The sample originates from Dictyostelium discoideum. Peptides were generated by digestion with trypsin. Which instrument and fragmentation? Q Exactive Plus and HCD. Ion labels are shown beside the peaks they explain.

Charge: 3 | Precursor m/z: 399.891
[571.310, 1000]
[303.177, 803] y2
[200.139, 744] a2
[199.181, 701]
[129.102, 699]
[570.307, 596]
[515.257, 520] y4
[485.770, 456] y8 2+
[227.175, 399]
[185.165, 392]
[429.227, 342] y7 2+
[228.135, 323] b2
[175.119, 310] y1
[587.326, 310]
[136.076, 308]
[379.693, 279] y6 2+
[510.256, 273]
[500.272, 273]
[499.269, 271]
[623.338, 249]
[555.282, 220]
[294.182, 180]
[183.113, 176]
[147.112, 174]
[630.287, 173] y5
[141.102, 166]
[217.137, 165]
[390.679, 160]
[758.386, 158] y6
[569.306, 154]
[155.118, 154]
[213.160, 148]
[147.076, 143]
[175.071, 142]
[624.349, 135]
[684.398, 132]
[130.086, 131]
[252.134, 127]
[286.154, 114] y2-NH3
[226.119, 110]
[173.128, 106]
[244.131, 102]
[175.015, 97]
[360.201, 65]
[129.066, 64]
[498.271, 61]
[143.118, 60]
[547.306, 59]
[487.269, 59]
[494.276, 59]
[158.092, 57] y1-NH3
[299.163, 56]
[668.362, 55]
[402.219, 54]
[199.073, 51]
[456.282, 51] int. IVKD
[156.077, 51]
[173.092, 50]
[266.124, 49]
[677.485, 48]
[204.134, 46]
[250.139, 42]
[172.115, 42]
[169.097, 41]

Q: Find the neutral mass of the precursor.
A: First m/z − 1.00728, then × 3: 1196.651 Da.

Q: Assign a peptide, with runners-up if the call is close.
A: {"NLIVKDPDQR": "secure"}

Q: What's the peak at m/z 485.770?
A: m/z: 485.770 | Ion: y8 2+ | Description: the last 8 residues (IVKDPDQR), charge 2+

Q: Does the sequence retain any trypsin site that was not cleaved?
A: Missed cleavages: 1; C-terminal to K5.

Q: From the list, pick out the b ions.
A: b2.

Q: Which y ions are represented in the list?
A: y1, y2, y4, y5, y6, y7 and y8.